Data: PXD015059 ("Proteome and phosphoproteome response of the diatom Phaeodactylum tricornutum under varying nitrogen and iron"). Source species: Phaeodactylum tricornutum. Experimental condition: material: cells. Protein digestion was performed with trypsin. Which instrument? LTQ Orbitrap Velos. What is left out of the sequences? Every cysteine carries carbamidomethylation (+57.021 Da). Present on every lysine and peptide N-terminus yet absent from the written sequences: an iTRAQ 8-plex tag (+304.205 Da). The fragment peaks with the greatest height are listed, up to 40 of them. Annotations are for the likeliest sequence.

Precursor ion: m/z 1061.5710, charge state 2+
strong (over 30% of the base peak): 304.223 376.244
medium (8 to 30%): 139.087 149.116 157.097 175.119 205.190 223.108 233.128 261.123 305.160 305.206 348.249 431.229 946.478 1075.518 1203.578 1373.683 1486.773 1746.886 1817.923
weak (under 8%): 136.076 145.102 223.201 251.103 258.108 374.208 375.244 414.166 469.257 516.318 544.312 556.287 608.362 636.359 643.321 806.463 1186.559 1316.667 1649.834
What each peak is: {"136.076": "imm(Y)", "175.119": "y1", "233.128": "PY-CO internal", "258.108": "QE internal", "261.123": "PY internal", "305.160": "y2-NH3", "374.208": "PYL internal", "376.244": "b1", "431.229": "PYLG internal", "469.257": "y3", "544.312": "PYLGI internal", "556.287": "y4", "636.359": "b3", "643.321": "y5", "806.463": "b5", "946.478": "y8", "1075.518": "y9", "1186.559": "y10-NH3", "1203.578": "y10", "1316.667": "y11", "1373.683": "y12", "1486.773": "y13", "1649.834": "y14", "1746.886": "y15"}
Suggested sequence: APYLGIQEGFVSSFFR
Estimated confidence: 0.99
Modifications: only the fixed ones; Theoretical neutral mass: 2121.1202 Da; Share of listed intensity explained: 63%; Cleavages seen: 12 of 15; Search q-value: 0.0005; Protein: Uncharacterized protein (PTTT1_LOCUS31259, A0A8J9SQ49); Protein positions: 128-143; Protein's organism: Phaeodactylum tricornutum; Residues whose order the peaks leave open: G9-V11